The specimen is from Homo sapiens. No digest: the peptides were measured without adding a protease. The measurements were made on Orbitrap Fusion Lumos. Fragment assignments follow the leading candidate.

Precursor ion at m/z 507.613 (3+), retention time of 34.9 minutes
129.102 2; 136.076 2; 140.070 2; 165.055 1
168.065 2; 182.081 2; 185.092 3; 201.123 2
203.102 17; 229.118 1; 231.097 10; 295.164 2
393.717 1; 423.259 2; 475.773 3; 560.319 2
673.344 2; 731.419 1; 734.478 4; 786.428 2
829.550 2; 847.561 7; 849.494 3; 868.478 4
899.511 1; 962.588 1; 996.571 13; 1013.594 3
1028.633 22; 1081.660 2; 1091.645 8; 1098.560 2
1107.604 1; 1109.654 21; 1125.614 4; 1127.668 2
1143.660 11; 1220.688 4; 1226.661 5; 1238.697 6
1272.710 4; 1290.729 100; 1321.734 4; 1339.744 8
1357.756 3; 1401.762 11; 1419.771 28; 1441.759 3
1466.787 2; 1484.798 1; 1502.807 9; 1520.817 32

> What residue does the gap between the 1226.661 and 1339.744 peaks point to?
The gap equals 113.083 and corresponds to leucine or isoleucine (L/I), which has a residue mass of 113.084.

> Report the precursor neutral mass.
1519.817 Da. Working: subtract the proton mass 1.00728 from the m/z, then multiply by 3.

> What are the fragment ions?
[(136.076, "imm. Y"), (182.081, "y1"), (203.102, "a2"), (231.097, "b2"), (295.164, "y2"), (423.259, "y3"), (560.319, "y4"), (1028.633, "y8"), (1098.560, "b9"), (1143.660, "y9"), (1226.661, "b10"), (1272.710, "y10-H2O"), (1290.729, "y10"), (1321.734, "b11-H2O"), (1339.744, "b11"), (1401.762, "y11-H2O"), (1419.771, "y11"), (1520.817, "precursor")]

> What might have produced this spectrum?
TEFDARKLHKLY 0.99

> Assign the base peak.
The annotation at m/z 1290.729 is y10, which stands for the last 10 residues (FDARKLHKLY), charge 1+.